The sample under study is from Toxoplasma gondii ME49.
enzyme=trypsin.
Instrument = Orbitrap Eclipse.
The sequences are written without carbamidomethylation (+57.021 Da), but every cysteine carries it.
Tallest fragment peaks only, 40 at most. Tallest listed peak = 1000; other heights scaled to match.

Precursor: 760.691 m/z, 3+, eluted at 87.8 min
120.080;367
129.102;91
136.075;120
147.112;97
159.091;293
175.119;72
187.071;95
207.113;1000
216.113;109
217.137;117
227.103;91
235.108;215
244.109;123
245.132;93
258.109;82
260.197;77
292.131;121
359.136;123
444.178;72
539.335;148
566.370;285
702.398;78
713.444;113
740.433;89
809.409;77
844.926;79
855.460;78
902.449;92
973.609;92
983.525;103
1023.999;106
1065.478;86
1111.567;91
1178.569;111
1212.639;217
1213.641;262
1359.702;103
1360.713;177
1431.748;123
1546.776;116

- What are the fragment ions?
    207.113 a2
  120.080 imm. F
  159.091 imm. W
  1213.641 y10 M+1
  1212.639 y10
  235.108 b2
  359.136 internal GWD
  244.109 internal GW
  292.131 b3
  216.113 internal GW-CO
  983.525 y8
  1359.702 y11
  147.112 y1
  187.071 internal DA
  1111.567 y9
  129.102 y1-H2O
  740.433 y6
  258.109 internal DAA
  855.460 y7
  260.197 y2

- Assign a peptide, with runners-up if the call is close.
  - SFGWDAADAFTQQDTHELLK, probability 99%